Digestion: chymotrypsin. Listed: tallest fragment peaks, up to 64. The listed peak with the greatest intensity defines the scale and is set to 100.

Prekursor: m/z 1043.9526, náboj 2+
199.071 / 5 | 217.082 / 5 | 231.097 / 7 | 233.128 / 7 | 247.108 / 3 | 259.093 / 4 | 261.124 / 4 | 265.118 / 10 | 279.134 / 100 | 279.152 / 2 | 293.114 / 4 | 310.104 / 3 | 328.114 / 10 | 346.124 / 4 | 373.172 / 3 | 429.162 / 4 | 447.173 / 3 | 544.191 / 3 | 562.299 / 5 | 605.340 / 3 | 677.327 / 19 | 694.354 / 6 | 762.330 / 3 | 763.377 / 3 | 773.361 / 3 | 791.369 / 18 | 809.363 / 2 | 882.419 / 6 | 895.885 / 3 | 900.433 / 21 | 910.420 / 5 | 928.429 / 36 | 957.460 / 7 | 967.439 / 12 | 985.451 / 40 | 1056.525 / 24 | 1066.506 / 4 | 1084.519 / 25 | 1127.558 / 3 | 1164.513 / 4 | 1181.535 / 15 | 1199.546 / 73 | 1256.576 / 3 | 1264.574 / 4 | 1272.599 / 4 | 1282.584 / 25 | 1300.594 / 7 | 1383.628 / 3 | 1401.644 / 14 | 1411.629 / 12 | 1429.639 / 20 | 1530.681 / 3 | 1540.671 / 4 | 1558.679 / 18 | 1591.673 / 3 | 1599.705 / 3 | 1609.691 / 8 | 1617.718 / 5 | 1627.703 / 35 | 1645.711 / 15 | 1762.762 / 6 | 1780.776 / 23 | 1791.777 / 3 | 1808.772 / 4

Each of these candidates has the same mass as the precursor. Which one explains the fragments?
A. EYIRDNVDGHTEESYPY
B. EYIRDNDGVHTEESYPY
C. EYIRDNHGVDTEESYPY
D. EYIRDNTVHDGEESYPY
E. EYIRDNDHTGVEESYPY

Best fit: C

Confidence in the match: near certain
Interpreted peaks:
199.07: internal-DT-H2O
217.08: internal-DT
231.10: internal-TE
259.09: internal-EE
261.12: y2-H2O
265.12: a2
279.13: y2
293.11: b2
328.11: internal-DTE-H2O
346.12: internal-DTE
373.17: internal-GVDT
447.17: internal-TEES
562.30: b4
677.33: b5
763.38: a6
773.36: b6-H2O
791.37: b6
895.89: b15-H2O(2+)
900.43: a7
910.42: b7-H2O
928.43: b7
957.46: a8
967.44: b8-H2O
985.45: b8
1056.53: a9
1066.51: b9-H2O
1084.52: b9
1181.54: b10-H2O
1199.55: b10
1272.60: a11
1282.58: b11-H2O
1300.59: b11
1401.64: a12
1411.63: b12-H2O
1429.64: b12
1530.68: a13
1540.67: b13-H2O
1558.68: b13
1617.72: a14
1627.70: b14-H2O
1645.71: b14
1780.78: a15
1808.77: b15